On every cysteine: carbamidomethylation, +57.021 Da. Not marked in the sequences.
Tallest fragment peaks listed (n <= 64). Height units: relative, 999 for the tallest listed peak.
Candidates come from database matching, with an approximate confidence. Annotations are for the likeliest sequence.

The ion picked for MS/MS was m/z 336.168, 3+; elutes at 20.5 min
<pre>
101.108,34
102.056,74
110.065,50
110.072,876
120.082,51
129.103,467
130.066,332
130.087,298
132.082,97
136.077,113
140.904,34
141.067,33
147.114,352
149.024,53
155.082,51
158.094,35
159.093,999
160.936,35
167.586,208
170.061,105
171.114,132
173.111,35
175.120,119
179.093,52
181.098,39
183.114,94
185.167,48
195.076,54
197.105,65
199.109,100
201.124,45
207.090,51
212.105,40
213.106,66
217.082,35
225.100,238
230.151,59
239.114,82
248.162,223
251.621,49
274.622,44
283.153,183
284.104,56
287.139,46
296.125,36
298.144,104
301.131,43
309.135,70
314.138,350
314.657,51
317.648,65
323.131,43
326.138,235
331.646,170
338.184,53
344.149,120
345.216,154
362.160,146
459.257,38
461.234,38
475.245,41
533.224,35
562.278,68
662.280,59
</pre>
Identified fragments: y1 at 147.11, y2 at 248.16, y3 at 345.22, y3^2 at 173.11, y4 at 459.26, b2 at 225.10, b3 at 362.16, b4^2 at 274.62, b5 at 662.28, b5^2 at 331.65, y1-H2O at 129.10, y1-NH3 at 130.09, y2-H2O at 230.15, y5-NH3^2 at 314.66, b2-H2O at 207.09, b3-H2O at 344.15, b5-NH3^2 at 323.13, a2 at 197.11, PT-CO internal at 171.11, PT-H2O internal at 181.10, PT internal at 199.11, NP internal at 212.11, WN internal at 301.13, imm(K) at 101.11, imm(H) at 110.07, imm(W) at 159.09
Call: HSHWNPTK - 99%
Molecular formula: C45H63N15O12
Calculated monoisotopic mass: 1005.4781 Da
Cleavages seen: 6 of 7
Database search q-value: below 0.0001
From protein: Required for respiratory growth protein 9, mitochondrial (CAALFM_C209920WA, Q59YG6)
Residues: 106-113
Order taken from the database: H1-S2

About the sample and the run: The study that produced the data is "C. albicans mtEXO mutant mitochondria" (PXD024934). This one is from Candida albicans. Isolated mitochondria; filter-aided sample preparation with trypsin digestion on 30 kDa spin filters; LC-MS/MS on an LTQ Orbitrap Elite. Experimental condition: material: isolated mitochondria; extract: FASP trypsin digest. Digested with trypsin. Precursors were fragmented using HCD; instrument: LTQ Orbitrap Elite.